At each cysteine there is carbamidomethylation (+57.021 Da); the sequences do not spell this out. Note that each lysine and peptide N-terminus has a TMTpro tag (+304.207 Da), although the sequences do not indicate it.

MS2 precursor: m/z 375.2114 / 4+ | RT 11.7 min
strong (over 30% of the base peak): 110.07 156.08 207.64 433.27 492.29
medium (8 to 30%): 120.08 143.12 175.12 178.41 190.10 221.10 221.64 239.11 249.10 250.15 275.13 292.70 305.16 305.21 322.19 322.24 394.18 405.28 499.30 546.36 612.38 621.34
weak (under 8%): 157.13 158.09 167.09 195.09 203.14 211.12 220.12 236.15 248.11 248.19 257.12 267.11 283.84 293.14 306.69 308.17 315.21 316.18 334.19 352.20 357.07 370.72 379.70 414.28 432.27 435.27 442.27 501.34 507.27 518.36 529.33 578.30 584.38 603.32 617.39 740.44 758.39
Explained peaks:
y1: 175.12
y2: 322.19
y3: 435.27
y4: 492.29
y5: 621.34
y6: 758.39
y6²⁺: 379.70
b1: 442.27
b1²⁺: 221.64
b2: 499.30
b2²⁺: 250.15
b3: 612.38
b3²⁺: 306.69
b4: 740.44
b4²⁺: 370.72
y1-NH3: 158.09
y2-NH3: 305.16
y5-H2O: 603.32
a1: 414.28
a3: 584.38
int(HE-CO): 239.11
int(HE-H2O): 249.10
int(HE): 267.11
immonium H: 110.07
immonium F: 120.08
cleaved tag: 305.21
Call: HGLQHEGIFR
Reliability: firm, 99%
Molecular formula: C61[13C]7H105N19[15N]2O17
Calculated monoisotopic mass: 1496.8173 Da
Matched intensity: 49%
Cleavages seen: 9 of 9
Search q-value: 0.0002
From protein: SLIT-ROBO Rho GTPase-activating protein 2 (SRGAP2, O75044)
Organism: Homo sapiens

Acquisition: The sample was obtained from Homo sapiens. Protease used: trypsin. Peptides were fragmented with HCD and the spectra were recorded on Orbitrap Fusion Lumos.